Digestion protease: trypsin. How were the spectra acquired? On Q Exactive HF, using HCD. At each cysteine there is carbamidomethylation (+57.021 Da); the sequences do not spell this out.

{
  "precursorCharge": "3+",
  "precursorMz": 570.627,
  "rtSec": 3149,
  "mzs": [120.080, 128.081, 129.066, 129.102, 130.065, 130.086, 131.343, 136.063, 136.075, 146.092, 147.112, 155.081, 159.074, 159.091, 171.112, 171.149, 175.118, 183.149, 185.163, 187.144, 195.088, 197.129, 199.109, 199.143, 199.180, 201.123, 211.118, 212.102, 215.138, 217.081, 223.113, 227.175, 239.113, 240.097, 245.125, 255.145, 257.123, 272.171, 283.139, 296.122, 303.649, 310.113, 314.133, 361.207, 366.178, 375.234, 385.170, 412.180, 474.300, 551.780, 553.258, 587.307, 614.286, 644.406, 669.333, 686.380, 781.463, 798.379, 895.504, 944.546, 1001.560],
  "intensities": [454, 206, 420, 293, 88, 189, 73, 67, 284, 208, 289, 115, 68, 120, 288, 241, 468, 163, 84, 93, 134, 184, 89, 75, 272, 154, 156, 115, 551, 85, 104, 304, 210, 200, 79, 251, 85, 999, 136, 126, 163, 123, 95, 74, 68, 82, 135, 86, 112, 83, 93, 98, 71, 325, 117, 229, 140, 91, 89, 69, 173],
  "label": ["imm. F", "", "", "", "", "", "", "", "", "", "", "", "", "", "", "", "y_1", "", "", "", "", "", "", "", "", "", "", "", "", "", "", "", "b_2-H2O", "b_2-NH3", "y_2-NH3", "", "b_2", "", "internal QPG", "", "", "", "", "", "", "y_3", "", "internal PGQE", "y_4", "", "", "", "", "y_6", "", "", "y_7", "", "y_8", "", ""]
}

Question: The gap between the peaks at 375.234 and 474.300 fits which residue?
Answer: Taking the difference yields 99.066, in agreement with valine (V), residue mass 99.068.

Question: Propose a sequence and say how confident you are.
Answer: QQPGQEFNHGLVLSR
Probability correct: 0.99

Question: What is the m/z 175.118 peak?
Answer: Ion y_1 is the peak at m/z 175.118: the last residue (R), charge 1+.

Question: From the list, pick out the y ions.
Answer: y1, y3, y4, y6, y7 and y8.

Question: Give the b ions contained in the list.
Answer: b2.